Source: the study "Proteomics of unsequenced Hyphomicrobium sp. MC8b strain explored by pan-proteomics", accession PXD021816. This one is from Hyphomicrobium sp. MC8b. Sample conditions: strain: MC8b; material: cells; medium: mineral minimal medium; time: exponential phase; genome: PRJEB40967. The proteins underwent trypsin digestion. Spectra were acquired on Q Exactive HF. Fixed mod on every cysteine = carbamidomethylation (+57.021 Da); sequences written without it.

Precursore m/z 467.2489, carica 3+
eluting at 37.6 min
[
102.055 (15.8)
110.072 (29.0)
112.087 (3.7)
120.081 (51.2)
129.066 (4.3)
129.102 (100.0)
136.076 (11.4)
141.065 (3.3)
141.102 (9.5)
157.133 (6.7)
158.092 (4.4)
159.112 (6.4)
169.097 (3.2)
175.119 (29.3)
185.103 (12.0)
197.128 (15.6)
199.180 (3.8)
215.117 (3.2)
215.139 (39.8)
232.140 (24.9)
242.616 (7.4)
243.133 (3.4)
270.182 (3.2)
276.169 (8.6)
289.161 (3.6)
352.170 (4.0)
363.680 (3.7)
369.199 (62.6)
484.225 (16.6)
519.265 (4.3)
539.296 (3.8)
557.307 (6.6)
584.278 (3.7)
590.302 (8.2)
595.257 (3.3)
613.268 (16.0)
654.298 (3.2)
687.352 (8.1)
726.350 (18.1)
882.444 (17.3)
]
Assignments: none made
Top candidate: unknown